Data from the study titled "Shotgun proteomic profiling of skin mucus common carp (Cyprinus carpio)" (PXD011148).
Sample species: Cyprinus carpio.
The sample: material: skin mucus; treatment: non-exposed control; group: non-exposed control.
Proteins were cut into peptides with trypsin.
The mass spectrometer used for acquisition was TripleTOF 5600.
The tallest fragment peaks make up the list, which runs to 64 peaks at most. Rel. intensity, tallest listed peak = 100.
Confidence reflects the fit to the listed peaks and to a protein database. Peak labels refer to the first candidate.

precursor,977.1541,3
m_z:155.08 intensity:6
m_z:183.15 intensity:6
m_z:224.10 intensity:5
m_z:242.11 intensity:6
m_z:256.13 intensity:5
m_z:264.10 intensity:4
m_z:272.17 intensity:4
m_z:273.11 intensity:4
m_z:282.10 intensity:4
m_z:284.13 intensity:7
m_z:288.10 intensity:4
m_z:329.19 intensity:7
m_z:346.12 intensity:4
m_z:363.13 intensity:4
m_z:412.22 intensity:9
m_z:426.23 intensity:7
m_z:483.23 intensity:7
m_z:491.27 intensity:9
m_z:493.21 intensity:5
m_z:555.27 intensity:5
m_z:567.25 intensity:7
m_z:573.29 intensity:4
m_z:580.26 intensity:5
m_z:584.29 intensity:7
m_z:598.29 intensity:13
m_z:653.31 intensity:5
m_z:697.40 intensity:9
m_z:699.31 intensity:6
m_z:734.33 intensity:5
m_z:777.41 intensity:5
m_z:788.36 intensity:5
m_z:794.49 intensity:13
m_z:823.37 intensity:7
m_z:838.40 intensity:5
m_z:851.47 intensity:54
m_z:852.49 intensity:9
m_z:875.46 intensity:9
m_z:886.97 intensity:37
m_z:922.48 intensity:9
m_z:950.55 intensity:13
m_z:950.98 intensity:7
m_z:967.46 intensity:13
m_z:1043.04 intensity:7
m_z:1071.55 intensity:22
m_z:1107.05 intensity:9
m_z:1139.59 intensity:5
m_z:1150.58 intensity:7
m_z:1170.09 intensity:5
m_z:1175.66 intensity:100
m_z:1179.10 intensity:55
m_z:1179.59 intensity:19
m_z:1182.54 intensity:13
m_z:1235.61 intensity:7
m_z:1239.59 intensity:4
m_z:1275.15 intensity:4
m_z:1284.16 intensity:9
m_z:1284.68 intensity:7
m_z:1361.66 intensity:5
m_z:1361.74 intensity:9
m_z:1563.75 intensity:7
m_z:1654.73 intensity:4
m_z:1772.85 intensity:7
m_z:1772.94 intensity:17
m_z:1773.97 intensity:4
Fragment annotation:
internal-TGP	256.13
y2	272.17
b3-H2O	288.10
y3	329.19
b4	363.13
y4-H2O	412.22
internal-PGEKGE	598.29
y7	697.40
b8-H2O	699.31
b9	788.36
y9	851.47
y19 2+	886.97
y20 2+	922.48
y10	950.55
y21 2+	950.98
y23 2+	1043.04
y24 2+	1071.55
y25 2+	1107.05
y26 2+	1150.58
y27-H2O 2+	1170.09
y13	1175.66
y27 2+	1179.10
y29-H2O 2+	1275.15
y29 2+	1284.16
y19	1772.94
Likeliest peptide: GM(ox)TGPIGSAGPSGAPGEKGEPGAVGPPGLTGPR - 0.90
Modifications: oxidation on M2 | Calculated mass: 2928.4400 Da | Mass error: +0.2 ppm | Matched intensity: 62% | Precursor neutral mass: 2928.440 Da